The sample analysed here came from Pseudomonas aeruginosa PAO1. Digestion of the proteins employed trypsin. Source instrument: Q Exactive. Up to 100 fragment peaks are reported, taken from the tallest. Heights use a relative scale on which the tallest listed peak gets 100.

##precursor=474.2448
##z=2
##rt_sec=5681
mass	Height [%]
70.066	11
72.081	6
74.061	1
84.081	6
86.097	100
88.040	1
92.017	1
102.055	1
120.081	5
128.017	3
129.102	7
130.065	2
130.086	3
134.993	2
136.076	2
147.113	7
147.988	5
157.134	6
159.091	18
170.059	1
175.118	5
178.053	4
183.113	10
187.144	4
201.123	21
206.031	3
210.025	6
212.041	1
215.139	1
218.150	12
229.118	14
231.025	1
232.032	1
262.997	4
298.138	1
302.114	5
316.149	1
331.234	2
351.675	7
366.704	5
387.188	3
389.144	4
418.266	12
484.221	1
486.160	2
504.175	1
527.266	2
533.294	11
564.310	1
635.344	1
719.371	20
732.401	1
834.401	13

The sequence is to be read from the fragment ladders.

The precursor is at m/z 474.2448, its charge is 2+, and its neutral mass is 946.475 Da.

The y series is read from the C-terminus and starts from water plus a proton (19.018):
y1 147.113: +128.095 = K
y2 218.150: +71.037 = A
y3 331.234: +113.084 = L/I
y4 418.266: +87.032 = S
y5 533.294: +115.028 = D
y6 719.371: +186.077 = W
y7 834.401: +115.030 = D
Delta mass, final y ion to intact peptide (MH+): 113.08 = L/I

The match is LDWDSLAK (calculated mass 946.476 Da). These steps cannot tell L from I.

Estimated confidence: 99%
Annotation:
147.113 → y1
218.150 → y2
331.234 → y3
418.266 → y4
533.294 → y5
719.371 → y6
834.401 → y7
229.118 → b2
129.102 → y1-H2O
130.086 → y1-NH3
351.675 → y6-NH3²⁺
201.123 → a2
298.138 → internal-DSL-H2O
302.114 → internal-DW
316.149 → internal-DSL
387.188 → internal-DSLA
389.144 → internal-WDS
504.175 → internal-DWDS
84.081 → immonium K-NH3
86.097 → immonium L/I
88.040 → immonium D
159.091 → immonium W